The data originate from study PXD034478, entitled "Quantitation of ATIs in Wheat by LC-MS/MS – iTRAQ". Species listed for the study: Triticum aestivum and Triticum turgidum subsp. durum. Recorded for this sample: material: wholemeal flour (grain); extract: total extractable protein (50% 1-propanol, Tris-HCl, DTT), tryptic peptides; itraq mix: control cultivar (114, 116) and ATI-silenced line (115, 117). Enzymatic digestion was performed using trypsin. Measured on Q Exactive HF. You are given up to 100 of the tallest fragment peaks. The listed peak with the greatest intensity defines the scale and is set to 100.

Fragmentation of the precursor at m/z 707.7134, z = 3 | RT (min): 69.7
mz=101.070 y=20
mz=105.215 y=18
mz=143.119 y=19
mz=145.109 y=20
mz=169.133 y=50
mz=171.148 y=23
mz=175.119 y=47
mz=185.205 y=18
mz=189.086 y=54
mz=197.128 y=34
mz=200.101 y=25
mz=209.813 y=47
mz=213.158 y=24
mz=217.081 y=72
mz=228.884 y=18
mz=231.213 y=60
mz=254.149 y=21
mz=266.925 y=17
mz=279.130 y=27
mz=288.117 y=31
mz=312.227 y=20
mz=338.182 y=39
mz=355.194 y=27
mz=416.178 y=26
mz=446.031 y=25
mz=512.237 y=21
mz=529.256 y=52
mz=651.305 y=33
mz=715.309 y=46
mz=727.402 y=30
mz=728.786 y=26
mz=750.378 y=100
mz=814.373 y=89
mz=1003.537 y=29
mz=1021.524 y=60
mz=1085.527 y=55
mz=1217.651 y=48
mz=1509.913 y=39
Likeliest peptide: SEAQIVVLPVGTIVTM[+15.9949]EYR
Estimated confidence: 99%
Calculated mass: 2120.1187 Da
Error: -0.2 ppm
Intensity explained: 63%
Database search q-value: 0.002
Order not shown by the fragments: S1-E2, L8-V10, G11-I13, T15-E17
Peaks accounted for:
175.12,y(1)+
338.18,y(2)+
715.31,y(5)+
814.37,y(6)+
1085.53,y(9)+
217.08,b(2)+
288.12,b(3)+
416.18,b(4)+
529.26,b(5)+
727.40,b(7)+
651.31,y(5)-CH4SO+
750.38,y(6)-CH4SO+
1021.52,y(9)-CH4SO+
1217.65,y(11)-CH4SO+
512.24,b(5)-NH3+
189.09,a(2)+
254.15,int(PVG)
312.23,int(IVV)
355.19,int(PVGT)
101.07,Imm-Q